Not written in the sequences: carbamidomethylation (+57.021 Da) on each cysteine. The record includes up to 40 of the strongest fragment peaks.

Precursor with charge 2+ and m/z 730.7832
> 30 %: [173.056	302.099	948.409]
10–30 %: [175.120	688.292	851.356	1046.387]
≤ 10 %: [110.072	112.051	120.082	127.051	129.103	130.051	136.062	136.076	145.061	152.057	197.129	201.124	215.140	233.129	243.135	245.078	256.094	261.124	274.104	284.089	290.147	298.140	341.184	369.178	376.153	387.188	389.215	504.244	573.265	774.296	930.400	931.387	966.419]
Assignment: GDEIPYDS(ph)DVDR
Confidence: very high
Modified residues: phosphorylation on S8 | Molecular formula: C57H86N15O28P | Calculated mass: 1459.5504 Da | Mass error: +1.0 ppm | Explained intensity: 80% | Bond coverage: 7 of 11 | Protein match: Tight junction protein ZO-1-like (A0A913X555) | Observed mass: 1459.552 Da | Specificity: one end was not made by the enzyme | Residues whose order the peaks leave open: G1-D2, P5-S8
Fragment matches: immonium Y at 136.076, a2 at 145.061, b2 at 173.056, y1 at 175.120, internal EI-CO at 215.140, internal PY-CO at 233.129, internal EI at 243.135, internal DE at 245.078, internal PY at 261.124, a3 at 274.104, b3-H2O at 284.089, y2 at 290.147, b3 at 302.099, internal PYD at 376.153, y3 at 389.215, y4 at 504.244, y5-H3PO4 at 573.265, y6-H3PO4 at 688.292, y7-H3PO4 at 851.356, y8-H3PO4 at 948.409, y8 at 1046.387

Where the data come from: In terms of species, the sample is from Exaiptasia diaphana. Proteins were subjected to digestion with trypsin. Fragment m/z values are singly charged equivalents where a charge could be assigned, and as recorded otherwise.